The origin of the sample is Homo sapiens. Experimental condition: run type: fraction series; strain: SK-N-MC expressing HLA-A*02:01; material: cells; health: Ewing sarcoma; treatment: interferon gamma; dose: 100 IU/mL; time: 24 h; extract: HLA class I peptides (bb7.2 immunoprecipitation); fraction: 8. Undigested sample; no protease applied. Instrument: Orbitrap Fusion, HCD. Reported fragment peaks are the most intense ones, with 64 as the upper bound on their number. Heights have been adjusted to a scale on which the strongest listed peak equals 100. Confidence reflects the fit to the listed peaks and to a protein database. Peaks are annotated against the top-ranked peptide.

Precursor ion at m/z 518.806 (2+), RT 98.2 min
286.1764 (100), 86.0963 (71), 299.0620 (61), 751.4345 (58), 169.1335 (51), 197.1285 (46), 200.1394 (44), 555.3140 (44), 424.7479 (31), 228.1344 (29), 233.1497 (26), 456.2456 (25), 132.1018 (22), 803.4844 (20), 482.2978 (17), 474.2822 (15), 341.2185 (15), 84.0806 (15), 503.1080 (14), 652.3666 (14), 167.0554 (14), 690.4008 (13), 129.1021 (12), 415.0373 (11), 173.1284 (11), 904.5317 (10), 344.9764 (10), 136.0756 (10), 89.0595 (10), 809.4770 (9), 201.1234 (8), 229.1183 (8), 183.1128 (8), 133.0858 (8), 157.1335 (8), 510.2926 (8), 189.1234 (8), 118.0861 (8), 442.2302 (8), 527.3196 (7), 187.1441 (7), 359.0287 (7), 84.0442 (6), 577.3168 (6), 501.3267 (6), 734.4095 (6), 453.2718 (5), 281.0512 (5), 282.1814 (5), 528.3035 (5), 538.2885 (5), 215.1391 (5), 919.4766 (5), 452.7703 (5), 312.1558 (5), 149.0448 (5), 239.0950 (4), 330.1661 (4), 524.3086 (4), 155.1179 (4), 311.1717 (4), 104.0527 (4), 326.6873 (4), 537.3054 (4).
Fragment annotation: 286.1764 -> y3, 86.0963 -> Imm-L/I, 751.4345 -> b7, 169.1335 -> int VP-CO, 197.1285 -> int VP, 200.1394 -> a2, 555.3140 -> b5, 228.1344 -> b2, 456.2456 -> b4, 482.2978 -> y5, 341.2185 -> b3, 652.3666 -> b6, 809.4770 -> y8, 201.1234 -> int LD-CO, 229.1183 -> int LD, 510.2926 -> prec-NH3++, 189.1234 -> y2, 527.3196 -> a5, 734.4095 -> b7-NH3, 538.2885 -> b5-NH3, 312.1558 -> int DVP, 537.3054 -> b5-H2O
Assignment: NLLDVPVPVA
Certainty: 99%
PTMs: none; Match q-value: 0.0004; Organism: Homo sapiens; Order taken from the database: N1-L2, V9-A10
Apparently also in the isolation window: KLFGMIITI (2+), giving 132.1018 -> y1, 233.1497 -> y2, 577.3168 -> b5, 690.4008 -> b6, 803.4844 -> b7, 904.5317 -> b8